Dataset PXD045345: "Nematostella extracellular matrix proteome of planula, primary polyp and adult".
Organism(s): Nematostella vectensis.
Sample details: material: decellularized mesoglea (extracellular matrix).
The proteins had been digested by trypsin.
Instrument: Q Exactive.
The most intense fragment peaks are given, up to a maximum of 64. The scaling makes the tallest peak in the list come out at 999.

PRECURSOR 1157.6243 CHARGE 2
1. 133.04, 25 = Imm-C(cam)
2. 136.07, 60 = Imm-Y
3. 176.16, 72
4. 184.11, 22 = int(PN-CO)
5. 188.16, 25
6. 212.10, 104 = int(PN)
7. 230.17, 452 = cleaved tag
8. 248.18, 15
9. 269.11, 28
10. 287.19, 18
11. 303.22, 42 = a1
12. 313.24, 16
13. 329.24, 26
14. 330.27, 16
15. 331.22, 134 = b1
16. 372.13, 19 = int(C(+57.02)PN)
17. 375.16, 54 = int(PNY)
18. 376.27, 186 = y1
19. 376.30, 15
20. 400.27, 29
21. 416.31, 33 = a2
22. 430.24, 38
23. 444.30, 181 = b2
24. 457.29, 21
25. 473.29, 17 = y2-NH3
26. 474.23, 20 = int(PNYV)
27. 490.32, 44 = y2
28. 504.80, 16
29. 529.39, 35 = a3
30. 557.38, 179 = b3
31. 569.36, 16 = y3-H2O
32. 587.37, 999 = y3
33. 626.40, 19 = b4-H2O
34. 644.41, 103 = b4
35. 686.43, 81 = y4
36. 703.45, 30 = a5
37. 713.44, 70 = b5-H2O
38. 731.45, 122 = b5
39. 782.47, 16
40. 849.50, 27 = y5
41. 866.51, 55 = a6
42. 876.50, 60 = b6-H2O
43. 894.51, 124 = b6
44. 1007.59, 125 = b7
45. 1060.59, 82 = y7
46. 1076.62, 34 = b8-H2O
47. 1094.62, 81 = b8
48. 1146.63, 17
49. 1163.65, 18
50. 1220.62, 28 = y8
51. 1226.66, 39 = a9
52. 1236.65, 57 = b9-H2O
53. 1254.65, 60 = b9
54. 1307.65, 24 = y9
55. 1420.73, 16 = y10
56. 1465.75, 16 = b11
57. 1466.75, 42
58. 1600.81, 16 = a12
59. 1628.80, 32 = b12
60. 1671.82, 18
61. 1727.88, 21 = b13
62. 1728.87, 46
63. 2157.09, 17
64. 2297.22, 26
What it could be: {"(+229.16)-TLLSSYLSC(+57.02)PNYVPNK(+229.16)": "99%"}
Elemental formula: C99[13C]8H170N22[15N]2O30S; Monoisotopic mass: 2313.2444 Da; From protein: ATP-citrate synthase (NEMVEDRAFT_v1g211386, A7SFA3); Position in protein: 13-28; Organism: Nematostella vectensis; Measured neutral mass: 2313.234 Da; Residues the ladder does not order: P10-N11